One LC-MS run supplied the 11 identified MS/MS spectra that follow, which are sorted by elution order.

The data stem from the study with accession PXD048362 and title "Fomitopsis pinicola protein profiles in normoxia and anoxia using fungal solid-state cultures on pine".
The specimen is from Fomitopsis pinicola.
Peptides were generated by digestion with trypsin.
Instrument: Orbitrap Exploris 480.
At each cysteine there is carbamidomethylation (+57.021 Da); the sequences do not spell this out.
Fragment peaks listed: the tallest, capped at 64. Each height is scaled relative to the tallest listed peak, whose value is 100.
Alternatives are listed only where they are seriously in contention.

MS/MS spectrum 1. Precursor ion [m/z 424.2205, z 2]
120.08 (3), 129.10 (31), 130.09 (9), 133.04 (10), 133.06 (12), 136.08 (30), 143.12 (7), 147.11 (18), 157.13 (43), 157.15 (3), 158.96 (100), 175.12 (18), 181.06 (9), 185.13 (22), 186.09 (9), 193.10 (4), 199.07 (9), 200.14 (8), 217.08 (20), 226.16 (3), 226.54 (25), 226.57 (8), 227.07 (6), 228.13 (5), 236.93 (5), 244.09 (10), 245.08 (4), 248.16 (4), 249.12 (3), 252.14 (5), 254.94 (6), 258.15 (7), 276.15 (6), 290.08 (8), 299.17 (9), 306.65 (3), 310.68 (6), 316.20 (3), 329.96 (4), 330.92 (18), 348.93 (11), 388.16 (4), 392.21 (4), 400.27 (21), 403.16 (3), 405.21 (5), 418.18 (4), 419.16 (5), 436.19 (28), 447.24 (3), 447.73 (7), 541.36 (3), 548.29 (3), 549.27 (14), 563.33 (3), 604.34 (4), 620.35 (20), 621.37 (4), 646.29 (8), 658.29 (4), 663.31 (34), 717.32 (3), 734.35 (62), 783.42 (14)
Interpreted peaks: 129.10 [y1-H2O], 130.09 [y1-NH3], 133.04 [immonium C(cam)], 147.11 [y1], 157.13 [a2], 185.13 [b2], 258.15 [y2-H2O], 276.15 [y2], 299.17 [b3], 388.16 [internal NLC], 418.18 [y3-H2O], 419.16 [y3-NH3], 436.19 [y3], 549.27 [y4], 646.29 [y5-NH3], 663.31 [y5], 717.32 [y6-NH3], 734.35 [y6]
Peptide call: IANLCEK
P(correct): 99%
Other possibilities: none close
Precursor mass error: -0.6 ppm; Share of listed intensity explained: 40%
Likely co-fragmented peptide: DEDQYGYPKR (3+), giving 175.12 [y1], 245.08 [b2], 400.27 [y3], 563.33 [y4], 620.35 [y5], 783.42 [y6]

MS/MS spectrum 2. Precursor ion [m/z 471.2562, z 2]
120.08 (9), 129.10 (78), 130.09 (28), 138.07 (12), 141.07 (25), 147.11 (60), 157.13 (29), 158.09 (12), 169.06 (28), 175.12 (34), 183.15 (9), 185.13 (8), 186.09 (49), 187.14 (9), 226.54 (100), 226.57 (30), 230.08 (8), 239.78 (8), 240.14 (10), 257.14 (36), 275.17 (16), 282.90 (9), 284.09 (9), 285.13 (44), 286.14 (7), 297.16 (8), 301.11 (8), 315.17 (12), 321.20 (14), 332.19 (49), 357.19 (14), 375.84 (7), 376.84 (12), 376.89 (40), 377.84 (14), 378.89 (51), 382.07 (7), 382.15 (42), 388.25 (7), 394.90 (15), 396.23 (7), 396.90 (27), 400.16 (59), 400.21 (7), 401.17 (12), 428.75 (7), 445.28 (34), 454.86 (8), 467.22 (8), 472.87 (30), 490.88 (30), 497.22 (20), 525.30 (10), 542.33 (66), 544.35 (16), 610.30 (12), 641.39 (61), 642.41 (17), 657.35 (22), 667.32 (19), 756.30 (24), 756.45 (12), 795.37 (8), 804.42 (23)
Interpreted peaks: 129.10 [y1-H2O], 130.09 [y1-NH3], 147.11 [y1], 158.09 [a2], 169.06 [b2-NH3], 186.09 [b2], 275.17 [y2], 284.09 [b3-NH3], 301.11 [b3], 321.20 [y6 2+], 388.25 [y3], 445.28 [y4], 544.35 [y5], 641.39 [y6]
Peptide call: ANDPVGLQK
P(correct): 99%
Other possibilities: none close
Precursor mass error: +0.1 ppm; Share of listed intensity explained: 28%
Likely co-fragmented peptide: HFDPIGQK (2+), giving 285.13 [b2], 332.19 [y3], 400.16 [b3], 497.22 [b4], 542.33 [y5], 657.35 [y6], 667.32 [b6], 804.42 [y7]

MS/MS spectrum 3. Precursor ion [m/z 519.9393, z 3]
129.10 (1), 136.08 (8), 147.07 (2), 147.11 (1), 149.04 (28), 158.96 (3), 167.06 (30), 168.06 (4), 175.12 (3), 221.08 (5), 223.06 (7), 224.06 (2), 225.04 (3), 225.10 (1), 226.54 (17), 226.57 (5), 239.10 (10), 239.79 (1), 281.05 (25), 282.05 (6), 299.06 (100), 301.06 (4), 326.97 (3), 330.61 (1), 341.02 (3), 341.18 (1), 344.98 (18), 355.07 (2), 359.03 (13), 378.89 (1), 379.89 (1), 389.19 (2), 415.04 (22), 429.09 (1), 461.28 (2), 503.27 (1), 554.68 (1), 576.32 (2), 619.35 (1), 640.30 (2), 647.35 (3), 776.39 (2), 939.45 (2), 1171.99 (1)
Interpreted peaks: 136.08 [immonium Y], 175.12 [y1], 225.10 [b2], 461.28 [y4], 619.35 [b6], 647.35 [y6], 776.39 [y7], 939.45 [y8]
Peptide call: HSLPLAYEADSAKR
P(correct): 90%
Other possibilities: none close
Precursor mass error: +0.9 ppm; Share of listed intensity explained: 6%; Source protein: Ras-GAP domain-containing protein (FOMPIDRAFT_149416, S8FR93)

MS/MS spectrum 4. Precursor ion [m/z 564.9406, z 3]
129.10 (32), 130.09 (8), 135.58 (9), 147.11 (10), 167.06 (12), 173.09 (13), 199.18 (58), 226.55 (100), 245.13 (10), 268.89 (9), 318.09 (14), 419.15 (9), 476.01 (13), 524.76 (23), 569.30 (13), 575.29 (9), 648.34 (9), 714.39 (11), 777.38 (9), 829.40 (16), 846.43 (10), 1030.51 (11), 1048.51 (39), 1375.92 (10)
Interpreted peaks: 129.10 [y1-H2O], 130.09 [y1-NH3], 147.11 [y1], 199.18 [a2], 318.09 [internal DSD], 524.76 [y10 2+], 569.30 [y5], 575.29 [y11 2+], 777.38 [y7], 829.40 [b8], 1030.51 [y10-H2O], 1048.51 [y10]
Peptide call: LIDSDTPSSAHSFTSK
P(correct): 90%
Other possibilities: none close
Precursor mass error: -0.2 ppm; Share of listed intensity explained: 53%; Source protein: GH16 domain-containing protein (FOMPIDRAFT_144477, S8FA06)

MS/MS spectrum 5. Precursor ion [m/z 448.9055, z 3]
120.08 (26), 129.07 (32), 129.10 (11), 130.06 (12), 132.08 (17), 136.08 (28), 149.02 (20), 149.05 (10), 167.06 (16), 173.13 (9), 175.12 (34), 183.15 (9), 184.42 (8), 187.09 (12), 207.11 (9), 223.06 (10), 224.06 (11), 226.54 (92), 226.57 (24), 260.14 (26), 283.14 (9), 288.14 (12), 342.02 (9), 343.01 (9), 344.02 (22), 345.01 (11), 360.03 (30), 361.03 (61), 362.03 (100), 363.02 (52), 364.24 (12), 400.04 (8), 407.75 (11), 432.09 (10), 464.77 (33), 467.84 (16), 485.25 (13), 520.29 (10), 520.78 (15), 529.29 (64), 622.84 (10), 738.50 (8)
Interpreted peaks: 175.12 [y1], 260.14 [a2], 288.14 [b2], 407.75 [y7 2+], 464.77 [y8 2+], 520.29 [y9-H2O 2+], 520.78 [y9-NH3 2+], 529.29 [y9 2+]
Peptide call: TWENSPLSVRR
P(correct): 99%
Other possibilities: none close
Precursor mass error: +0.1 ppm; Share of listed intensity explained: 22%; Source protein: Aldehyde dehydrogenase domain-containing protein (FOMPIDRAFT_1131822, S8DT42)

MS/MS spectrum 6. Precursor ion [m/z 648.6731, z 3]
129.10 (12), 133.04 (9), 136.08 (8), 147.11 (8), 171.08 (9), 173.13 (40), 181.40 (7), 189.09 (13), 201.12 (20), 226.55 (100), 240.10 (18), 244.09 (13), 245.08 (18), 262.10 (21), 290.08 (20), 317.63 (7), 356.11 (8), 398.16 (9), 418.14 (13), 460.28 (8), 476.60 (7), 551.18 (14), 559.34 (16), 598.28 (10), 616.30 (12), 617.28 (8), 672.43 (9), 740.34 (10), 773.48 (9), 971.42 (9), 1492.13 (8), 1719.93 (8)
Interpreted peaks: 129.10 [y1-H2O], 147.11 [y1], 173.13 [y3 2+], 460.28 [y4], 559.34 [y5], 672.43 [y6], 773.48 [y7]
Peptide call: GSTTQHGVTSTNTLVDVVK
P(correct): 90%
Other possibilities: none close
Precursor mass error: +0.8 ppm; Share of listed intensity explained: 21%

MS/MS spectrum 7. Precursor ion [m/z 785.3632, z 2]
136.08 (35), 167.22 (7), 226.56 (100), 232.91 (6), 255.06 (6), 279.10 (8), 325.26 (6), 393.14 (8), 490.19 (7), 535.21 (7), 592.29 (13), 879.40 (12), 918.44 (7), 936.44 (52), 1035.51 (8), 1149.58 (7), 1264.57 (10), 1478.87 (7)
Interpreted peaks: 136.08 [immonium Y], 279.10 [internal YD], 393.14 [internal YDN], 535.21 [b5], 592.29 [y5], 879.40 [y7], 918.44 [y8-H2O], 936.44 [y8], 1035.51 [y9], 1264.57 [y11]
Peptide call: AAYDNVGTWSQTEK
P(correct): 90%
Other possibilities: none close
Precursor mass error: +0.7 ppm; Share of listed intensity explained: 52%

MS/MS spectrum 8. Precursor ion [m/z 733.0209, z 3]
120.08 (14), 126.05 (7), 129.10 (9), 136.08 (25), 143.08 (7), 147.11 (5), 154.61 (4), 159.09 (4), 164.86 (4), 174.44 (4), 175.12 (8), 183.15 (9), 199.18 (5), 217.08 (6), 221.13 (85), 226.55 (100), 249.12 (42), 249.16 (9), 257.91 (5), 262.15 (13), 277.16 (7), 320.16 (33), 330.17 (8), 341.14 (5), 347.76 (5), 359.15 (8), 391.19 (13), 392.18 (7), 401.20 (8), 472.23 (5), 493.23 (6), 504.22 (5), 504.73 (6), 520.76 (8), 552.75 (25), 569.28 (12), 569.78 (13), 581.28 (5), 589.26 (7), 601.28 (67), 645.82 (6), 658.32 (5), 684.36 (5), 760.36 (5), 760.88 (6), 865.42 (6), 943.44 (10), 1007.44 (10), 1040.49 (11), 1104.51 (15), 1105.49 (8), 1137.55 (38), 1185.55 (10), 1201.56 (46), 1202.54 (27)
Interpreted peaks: 120.08 [immonium F], 136.08 [immonium Y], 143.08 [internal AA], 175.12 [y1], 217.08 [internal TD], 221.13 [a2], 249.12 [b2], 262.15 [y2], 277.16 [internal IY], 320.16 [b3], 330.17 [internal TDI], 359.15 [internal AATD], 391.19 [b4], 392.18 [internal DIY], 401.20 [internal ATDI], 493.23 [internal TDIY], 504.22 [y8 2+], 504.73 [y8 2+ iso1], 552.75 [y9 2+], 569.28 [y10-CH4SO 2+], 569.78 [y10-CH4SO 2+ iso1], 589.26 [b6-H2O], 601.28 [y10 2+], 865.42 [b8-H2O], 943.44 [y8-CH4SO], 1007.44 [y8], 1104.51 [y9], 1137.55 [y10-CH4SO], 1201.56 [y10]
Peptide call: TFAATDIYLPPPM[Oxidation]EKDESR
P(correct): 90%
Other possibilities: none close
Precursor mass error: -0.0 ppm; Share of listed intensity explained: 66%; Source protein: Enoyl reductase (ER) domain-containing protein (FOMPIDRAFT_1022297, S8FR83)

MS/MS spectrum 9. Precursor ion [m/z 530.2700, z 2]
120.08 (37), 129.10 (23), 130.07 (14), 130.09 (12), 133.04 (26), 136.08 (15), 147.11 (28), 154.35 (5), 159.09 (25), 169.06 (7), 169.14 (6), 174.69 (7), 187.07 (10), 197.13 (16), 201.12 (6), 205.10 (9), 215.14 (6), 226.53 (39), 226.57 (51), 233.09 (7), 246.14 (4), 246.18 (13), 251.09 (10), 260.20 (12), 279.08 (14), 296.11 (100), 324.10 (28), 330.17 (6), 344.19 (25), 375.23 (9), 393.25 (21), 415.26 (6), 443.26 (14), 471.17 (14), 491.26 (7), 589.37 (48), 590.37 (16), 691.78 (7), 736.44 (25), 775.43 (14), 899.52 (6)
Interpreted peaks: 120.08 [immonium F], 129.10 [y1-H2O], 130.09 [y1-NH3], 133.04 [a1], 136.08 [immonium Y], 147.11 [y1], 169.14 [internal PV-CO], 197.13 [internal PV], 246.18 [y2], 296.11 [a2], 324.10 [b2], 344.19 [internal FPV], 393.25 [y3], 443.26 [internal PVFV], 471.17 [b3], 491.26 [internal FPVF], 589.37 [y5], 736.44 [y6], 899.52 [y7]
Peptide call: CYFPVFVK
P(correct): 99%
Other possibilities: none close
Precursor mass error: -0.5 ppm; Share of listed intensity explained: 62%; Source protein: Formamidase (FOMPIDRAFT_1063503, S8EV26)

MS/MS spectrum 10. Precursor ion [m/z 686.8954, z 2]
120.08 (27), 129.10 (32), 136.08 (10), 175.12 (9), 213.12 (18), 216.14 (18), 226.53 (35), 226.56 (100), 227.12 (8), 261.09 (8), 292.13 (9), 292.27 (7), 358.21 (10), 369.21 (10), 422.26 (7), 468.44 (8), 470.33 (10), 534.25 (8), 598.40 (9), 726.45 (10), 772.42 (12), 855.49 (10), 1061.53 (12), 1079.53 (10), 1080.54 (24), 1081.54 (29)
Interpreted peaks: 120.08 [immonium F], 129.10 [y1-H2O], 292.13 [b3], 470.33 [y4], 726.45 [y7], 855.49 [y8]
Peptide call: FSGLIEQGAPLLK
P(correct): 90%
Other possibilities: none close
Precursor mass error: +0.0 ppm; Share of listed intensity explained: 22%; Source protein: Nuclear pore protein (FOMPIDRAFT_1051823, S8E3S0)

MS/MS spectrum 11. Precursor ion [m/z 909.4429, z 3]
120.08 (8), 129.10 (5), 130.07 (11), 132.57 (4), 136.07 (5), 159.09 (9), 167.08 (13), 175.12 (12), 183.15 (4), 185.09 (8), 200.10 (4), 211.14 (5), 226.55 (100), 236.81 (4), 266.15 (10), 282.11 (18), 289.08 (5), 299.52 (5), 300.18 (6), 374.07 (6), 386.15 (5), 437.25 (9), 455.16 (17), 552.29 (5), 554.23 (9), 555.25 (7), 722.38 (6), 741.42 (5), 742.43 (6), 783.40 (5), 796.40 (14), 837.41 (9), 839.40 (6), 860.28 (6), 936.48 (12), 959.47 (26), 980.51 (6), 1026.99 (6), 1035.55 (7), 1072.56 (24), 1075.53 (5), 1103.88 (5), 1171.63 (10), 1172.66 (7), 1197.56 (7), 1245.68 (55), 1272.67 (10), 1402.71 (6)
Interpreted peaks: 136.07 [immonium Y], 159.09 [immonium W], 175.12 [y1], 200.10 [internal AGA], 437.25 [y3], 555.25 [b11-NH3 2+], 796.40 [y6], 839.40 [b9], 959.47 [y7], 1072.56 [y8], 1171.63 [y9], 1197.56 [b12], 1272.67 [y10]
Peptide call: NGNEKPAGAWTAQETVLYMLDYVR
P(correct): 90%
Other possibilities: none close
Precursor mass error: -3.7 ppm; Share of listed intensity explained: 27%; Source protein: NAD-binding protein (FOMPIDRAFT_161313, S8E5A6)